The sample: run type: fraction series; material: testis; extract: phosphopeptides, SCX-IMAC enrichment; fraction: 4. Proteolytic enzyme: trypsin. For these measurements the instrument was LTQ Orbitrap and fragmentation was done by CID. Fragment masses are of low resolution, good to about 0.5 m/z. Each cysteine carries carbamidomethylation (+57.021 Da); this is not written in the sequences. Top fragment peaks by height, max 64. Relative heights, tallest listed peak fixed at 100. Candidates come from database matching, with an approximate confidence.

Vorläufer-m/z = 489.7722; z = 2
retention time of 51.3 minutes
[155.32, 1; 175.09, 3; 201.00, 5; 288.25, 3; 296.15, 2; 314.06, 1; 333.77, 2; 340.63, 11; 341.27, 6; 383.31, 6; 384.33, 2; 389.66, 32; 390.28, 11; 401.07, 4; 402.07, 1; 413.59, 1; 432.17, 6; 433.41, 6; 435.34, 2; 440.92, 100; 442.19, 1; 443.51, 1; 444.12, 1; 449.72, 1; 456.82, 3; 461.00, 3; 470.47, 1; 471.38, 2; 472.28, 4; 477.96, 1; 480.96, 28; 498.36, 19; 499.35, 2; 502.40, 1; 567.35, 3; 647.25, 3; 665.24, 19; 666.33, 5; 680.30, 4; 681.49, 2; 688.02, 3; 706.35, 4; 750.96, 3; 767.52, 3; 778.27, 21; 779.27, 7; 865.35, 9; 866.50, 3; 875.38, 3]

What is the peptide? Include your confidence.
* LSIS[Phospho]PLIR (near certain)

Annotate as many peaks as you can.
* 175.09 = y1
* 288.25 = y2
* 401.07 = y3
* 498.36 = y4
* 665.24 = y5
* 778.27 = y6
* 389.66 = y6^2
* 865.35 = y7
* 201.00 = b2
* 567.35 = y5-H3PO4
* 647.25 = y5-H2O
* 680.30 = y6-H3PO4
* 340.63 = y6-H3PO4^2
* 767.52 = y7-H3PO4
* 706.35 = b7-H3PO4
* 440.92 = prec-H3PO4^2
* 402.07 = y3+i
* 499.35 = y4+i
* 666.33 = y5+i
* 681.49 = y6-H3PO4+i
* 779.27 = y6+i
* 866.50 = y7+i

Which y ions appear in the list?
y1, y2, y3, y4, y5, y6 and y7.

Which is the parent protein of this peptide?
Acrosomal protein KIAA1210 (Kiaa1210, E9Q0C6), residues 118 to 125.

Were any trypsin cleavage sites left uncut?
No.

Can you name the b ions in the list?
b2.